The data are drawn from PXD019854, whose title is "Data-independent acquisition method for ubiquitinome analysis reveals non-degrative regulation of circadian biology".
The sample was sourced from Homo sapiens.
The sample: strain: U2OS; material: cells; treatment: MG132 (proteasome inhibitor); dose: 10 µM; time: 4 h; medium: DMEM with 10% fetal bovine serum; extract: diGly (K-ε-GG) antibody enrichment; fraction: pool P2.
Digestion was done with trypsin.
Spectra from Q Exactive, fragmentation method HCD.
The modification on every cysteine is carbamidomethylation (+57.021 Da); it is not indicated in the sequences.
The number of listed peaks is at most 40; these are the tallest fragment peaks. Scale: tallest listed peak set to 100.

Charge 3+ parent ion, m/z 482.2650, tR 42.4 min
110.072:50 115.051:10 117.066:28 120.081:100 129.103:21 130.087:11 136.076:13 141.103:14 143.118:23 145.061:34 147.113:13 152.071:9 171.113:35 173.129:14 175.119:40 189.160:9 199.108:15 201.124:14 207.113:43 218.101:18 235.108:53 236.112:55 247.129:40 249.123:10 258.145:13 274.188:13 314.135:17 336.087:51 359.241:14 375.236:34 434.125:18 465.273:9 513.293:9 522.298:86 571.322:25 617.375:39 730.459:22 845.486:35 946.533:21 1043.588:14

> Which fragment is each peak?
a2 at 117.066, b2 at 145.061, y1 at 175.119, b3 at 258.145, y2 at 274.188, int PTD at 314.135, y3 at 375.236, y8-H2O++ at 513.293, y8++ at 522.298, y4 at 617.375, y5 at 730.459, y6 at 845.486, y7 at 946.533, y8 at 1043.588

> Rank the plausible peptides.
SGLGSPTDIK[GG]TVR [near certain, 99%]